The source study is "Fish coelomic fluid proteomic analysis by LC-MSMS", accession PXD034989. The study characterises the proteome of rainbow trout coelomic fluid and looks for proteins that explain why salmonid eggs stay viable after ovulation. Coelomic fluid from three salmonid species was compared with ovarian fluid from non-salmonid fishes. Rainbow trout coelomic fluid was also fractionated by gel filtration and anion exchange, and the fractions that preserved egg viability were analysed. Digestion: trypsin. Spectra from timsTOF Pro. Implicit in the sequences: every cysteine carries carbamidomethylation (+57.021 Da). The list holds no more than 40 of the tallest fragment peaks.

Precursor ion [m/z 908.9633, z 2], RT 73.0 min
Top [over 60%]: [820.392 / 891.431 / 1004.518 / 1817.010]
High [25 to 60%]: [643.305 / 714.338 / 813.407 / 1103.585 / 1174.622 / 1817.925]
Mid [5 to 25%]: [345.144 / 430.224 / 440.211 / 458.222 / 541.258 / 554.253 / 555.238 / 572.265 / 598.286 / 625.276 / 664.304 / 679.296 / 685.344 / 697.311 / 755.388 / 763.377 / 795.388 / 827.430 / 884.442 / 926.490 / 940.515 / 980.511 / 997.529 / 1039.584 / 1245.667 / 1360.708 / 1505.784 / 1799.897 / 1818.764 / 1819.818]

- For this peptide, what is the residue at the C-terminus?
  The residue is arginine (R).

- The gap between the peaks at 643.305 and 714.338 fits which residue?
  With a residue mass of 71.037, alanine (A) matches the gap of 71.033.

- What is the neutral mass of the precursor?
  1815.912 Da, calculated as (m/z − 1.00728) × 2.

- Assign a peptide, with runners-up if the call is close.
  GATDINAAVLAGVDM[Oxidation]INR
Estimated confidence: near certain
Lower-ranked matches: none found

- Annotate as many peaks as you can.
  b4 345.144, b5-H2O 440.211, b5 458.222, b6-H2O 554.253, b6-NH3 555.238, b6 572.265, b7 643.305, y5 664.304, b8-NH3 697.311, b8 714.338, y6 763.377, b9-H2O 795.388, b9 813.407, y7 820.392, y8-CH4SO 827.430, y8 891.431, b10 926.490, y9-CH4SO 940.515, b11-NH3 980.511, b11 997.529, y9 1004.518, y10-CH4SO 1039.584, y10 1103.585, y11 1174.622, y12 1245.667

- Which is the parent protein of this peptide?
  Inter-alpha-trypsin inhibitor heavy chain H3-like isoform X1 (LOC113110941, A0A6P6QC87, Carassius auratus), residues 348 to 365; the same sequence is also encoded elsewhere (other genes: 2).

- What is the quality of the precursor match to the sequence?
  The theoretical value, m/z 908.9647, yields a relative error of -1.6 ppm.

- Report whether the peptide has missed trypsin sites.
  Count: 0.

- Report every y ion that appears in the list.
  y5, y6, y7, y8, y9, y10, y11 and y12.